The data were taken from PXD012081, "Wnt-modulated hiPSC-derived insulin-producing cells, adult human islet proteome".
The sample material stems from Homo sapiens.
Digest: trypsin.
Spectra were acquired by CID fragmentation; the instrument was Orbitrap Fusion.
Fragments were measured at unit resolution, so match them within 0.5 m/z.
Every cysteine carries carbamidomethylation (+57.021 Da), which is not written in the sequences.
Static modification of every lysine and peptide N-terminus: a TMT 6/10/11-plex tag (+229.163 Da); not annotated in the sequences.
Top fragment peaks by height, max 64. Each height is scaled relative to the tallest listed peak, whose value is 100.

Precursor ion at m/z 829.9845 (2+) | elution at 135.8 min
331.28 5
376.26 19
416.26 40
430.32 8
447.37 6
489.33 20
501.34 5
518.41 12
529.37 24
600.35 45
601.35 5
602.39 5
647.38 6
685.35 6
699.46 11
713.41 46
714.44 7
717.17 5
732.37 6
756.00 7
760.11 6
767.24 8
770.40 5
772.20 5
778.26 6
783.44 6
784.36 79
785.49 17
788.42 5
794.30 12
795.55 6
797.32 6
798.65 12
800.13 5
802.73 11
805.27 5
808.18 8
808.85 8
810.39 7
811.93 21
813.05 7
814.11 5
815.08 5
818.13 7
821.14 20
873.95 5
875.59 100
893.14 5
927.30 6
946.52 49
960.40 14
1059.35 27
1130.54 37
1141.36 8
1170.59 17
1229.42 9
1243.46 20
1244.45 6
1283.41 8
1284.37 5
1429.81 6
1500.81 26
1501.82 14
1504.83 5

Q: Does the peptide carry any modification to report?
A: Negative.

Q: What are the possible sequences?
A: ADIALAPMEAAK
Assignment confidence: high
Also possible: none

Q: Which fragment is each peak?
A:
ion	m/z
y1	376.26
y2	447.37
y3	518.41
y4	647.38
y5	778.26
y6	875.59
y7	946.52
y8	1059.35
y9	1130.54
y10	1243.46
b2	416.26
b3	529.37
b4	600.35
b5	713.41
b6	784.36
y2-NH3	430.32
a5	685.35
p-H2O 2+	821.14
b4 iso1	601.35
b5 iso1	714.44
b6 iso1	785.49
y10 iso1	1244.45

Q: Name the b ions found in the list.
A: b2, b3, b4, b5 and b6.

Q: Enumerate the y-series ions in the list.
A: y1, y2, y3, y4, y5, y6, y7, y8, y9 and y10.